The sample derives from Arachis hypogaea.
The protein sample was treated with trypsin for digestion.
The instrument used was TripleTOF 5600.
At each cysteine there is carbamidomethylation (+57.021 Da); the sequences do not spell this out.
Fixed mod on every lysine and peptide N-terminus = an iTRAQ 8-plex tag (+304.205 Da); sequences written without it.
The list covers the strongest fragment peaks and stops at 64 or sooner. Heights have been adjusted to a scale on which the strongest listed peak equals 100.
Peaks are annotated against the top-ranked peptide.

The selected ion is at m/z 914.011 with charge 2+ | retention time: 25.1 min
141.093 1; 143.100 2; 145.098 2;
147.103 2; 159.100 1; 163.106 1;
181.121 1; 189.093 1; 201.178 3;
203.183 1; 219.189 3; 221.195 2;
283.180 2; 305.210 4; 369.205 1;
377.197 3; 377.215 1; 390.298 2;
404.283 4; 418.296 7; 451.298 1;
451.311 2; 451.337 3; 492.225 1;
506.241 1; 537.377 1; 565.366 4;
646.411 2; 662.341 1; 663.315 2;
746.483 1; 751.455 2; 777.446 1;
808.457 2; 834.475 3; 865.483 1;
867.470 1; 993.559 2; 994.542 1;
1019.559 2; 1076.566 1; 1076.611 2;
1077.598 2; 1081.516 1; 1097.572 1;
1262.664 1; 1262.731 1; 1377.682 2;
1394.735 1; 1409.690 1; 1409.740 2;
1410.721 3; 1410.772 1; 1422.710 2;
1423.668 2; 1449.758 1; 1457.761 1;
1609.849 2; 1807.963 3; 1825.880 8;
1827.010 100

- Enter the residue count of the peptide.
  Residue count: 11.

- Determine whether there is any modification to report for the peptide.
  No modification to report.

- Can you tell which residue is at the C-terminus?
  Lysine [K].

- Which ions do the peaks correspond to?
  451.311,y1+ +K
777.446,y4+ +PND
834.475,y5+ +G
1019.559,y7+ +GQ
1076.566,y8+ +G
1262.664,y9+ +W
1409.690,y10+ +F
418.296,b1+ +I
565.366,b2+ +F
751.455,b3+ +W
808.457,b4+ +G
865.483,b5+ +G
993.559,b6+ +Q
390.298,a1+
537.377,a2+
1827.010,p+

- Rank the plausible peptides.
  IFWGGQGPNDK
Probability: 99%
Could also be: none

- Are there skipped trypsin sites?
  None.